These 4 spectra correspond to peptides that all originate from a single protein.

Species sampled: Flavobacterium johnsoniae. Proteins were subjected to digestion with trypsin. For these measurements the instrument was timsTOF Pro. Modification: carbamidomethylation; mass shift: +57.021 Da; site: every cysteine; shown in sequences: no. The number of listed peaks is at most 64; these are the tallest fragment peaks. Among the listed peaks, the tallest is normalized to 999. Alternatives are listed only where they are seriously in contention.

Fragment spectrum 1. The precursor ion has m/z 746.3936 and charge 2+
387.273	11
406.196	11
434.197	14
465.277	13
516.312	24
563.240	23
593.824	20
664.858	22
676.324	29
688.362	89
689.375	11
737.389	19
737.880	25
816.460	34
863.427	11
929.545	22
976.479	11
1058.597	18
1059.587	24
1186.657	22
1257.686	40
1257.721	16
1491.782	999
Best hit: YAAQELKGDELVR (prob. 99%)
Annotated peaks:
387.273 → y(3)+
434.197 → b(4)+
465.277 → y(8)++
516.312 → y(4)+
563.240 → b(5)+
593.824 → y(10)++
664.858 → y(12)++
676.324 → b(6)+
688.362 → y(6)+
737.389 → precursor-H2O++
737.880 → precursor-NH3++
816.460 → y(7)+
929.545 → y(8)+
976.479 → b(9)+
1058.597 → y(9)+
1186.657 → y(10)+
1257.686 → y(11)+
1491.782 → precursor+

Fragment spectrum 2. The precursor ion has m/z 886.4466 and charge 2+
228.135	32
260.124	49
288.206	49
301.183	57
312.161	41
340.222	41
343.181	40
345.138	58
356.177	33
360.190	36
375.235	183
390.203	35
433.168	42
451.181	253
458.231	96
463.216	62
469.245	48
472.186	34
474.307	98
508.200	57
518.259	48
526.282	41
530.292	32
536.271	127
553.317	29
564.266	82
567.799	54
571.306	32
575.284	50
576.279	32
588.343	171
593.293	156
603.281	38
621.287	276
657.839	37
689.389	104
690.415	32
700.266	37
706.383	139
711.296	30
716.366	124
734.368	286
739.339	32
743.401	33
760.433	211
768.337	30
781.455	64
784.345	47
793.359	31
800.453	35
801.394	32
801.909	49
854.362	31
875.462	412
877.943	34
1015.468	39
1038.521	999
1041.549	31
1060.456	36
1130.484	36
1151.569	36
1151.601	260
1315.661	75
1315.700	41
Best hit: GITGEYIYDATNVSLR (prob. 99%)
Annotated peaks:
288.206 → y(2)+
375.235 → y(3)+
451.181 → TGEY internal
458.231 → b(5)+
463.216 → GEYI internal
474.307 → y(4)+
567.799 → y(10)-NH3++
588.343 → y(5)+
593.293 → a(6)+
603.281 → b(6)-H2O+
621.287 → b(6)+
657.839 → y(11)++
689.389 → y(6)+
716.366 → b(7)-H2O+
734.368 → b(7)+
743.401 → y(7)-NH3+
760.433 → y(7)+
801.394 → y(14)++
875.462 → y(8)+
877.943 → precursor-NH3++
1038.521 → y(9)+
1151.601 → y(10)+

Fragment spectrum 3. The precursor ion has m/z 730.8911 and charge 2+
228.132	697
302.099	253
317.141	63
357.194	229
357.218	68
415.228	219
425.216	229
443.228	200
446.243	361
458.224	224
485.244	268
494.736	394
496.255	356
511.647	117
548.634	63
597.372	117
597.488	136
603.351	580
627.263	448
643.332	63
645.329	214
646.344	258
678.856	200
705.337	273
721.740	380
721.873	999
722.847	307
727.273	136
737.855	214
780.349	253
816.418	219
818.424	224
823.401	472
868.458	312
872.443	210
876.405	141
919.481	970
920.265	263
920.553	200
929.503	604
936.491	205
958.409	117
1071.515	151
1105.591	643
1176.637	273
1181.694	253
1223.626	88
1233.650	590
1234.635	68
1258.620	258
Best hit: NIGASVTNTLTNQK (prob. 99%)
Annotated peaks:
228.132 → b(2)+
425.216 → b(5)-H2O+
443.228 → b(5)+
603.351 → y(5)+
643.332 → b(7)+
721.873 → precursor-H2O++
818.424 → y(7)+
919.481 → y(8)+
1105.591 → y(10)+
1176.637 → y(11)+
1233.650 → y(12)+

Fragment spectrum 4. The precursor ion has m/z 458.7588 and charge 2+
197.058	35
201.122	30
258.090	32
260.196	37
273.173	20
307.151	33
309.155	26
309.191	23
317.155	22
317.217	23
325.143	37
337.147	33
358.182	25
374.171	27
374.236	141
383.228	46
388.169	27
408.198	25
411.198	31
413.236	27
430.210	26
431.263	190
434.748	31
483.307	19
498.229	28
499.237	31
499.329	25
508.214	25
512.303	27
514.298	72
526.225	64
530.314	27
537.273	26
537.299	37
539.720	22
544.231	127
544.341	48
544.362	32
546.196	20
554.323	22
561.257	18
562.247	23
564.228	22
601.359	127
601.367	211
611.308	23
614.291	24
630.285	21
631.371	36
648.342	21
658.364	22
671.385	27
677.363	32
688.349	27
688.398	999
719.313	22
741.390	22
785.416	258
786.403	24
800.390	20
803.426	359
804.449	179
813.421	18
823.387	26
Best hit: LDSGIGGGLK (prob. 99%)
Annotated peaks:
201.122 → a(2)+
260.196 → y(2)+
317.217 → y(3)+
374.236 → y(4)+
431.263 → y(5)+
544.341 → y(6)+
601.367 → y(7)+
688.398 → y(8)+
785.416 → y(9)-H2O+
786.403 → y(9)-NH3+
803.426 → y(9)+

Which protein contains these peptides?
TonB-linked outer membrane protein, SusC/RagA family (SAMN05444388_10228, A0A1M5IBV6).

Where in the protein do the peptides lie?
YAAQELKGDELVR (119-131), NIGASVTNTLTNQK (523-536), LDSGIGGGLK (539-548), GITGEYIYDATNVSLR (924-939).

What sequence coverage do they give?
53 of 1010 residues covered (5%).